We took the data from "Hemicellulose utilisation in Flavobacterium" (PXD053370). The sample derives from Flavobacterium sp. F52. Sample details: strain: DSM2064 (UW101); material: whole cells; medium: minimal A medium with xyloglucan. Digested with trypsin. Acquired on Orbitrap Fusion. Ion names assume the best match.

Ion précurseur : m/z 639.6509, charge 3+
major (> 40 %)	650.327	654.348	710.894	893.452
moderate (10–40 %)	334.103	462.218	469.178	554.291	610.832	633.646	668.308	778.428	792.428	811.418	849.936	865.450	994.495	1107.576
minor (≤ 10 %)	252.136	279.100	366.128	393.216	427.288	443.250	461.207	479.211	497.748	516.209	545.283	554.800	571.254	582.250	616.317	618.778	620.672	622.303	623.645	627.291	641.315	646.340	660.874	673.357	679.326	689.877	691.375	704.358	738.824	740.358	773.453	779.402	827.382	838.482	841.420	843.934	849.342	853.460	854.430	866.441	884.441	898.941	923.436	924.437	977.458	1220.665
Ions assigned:
650.327 y5
778.428 y6 +K
865.450 y7 +S
994.495 y8 +E
497.748 y8^2+
1107.576 y9 +L
554.291 y9^2+
1220.665 y10 +L
610.832 y10^2+
654.348 y11^2+ +S
710.894 y12^2+ +I
792.428 y13^2+ +Y
849.936 y14^2+ +D
893.452 y15^2+ +S
334.103 b3 +MSD
977.458 y8-NH3
545.283 y9-H2O^2+
841.420 y14-NH3^2+
884.441 y15-H2O^2+
633.646 prec-H2O^3+
366.128 internal SDY
427.288 internal ISLL
443.250 internal SLLE
479.211 internal SDYI
Proposed peptide: MSDYISLLESKPTNYR
P(correct): 0.99
Mods: none; Elemental formula: C84H133N21O28S; Intensity explained: 64%; Backbone bonds with an ion: 11 of 15; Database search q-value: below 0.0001; Observed mass: 1915.931 Da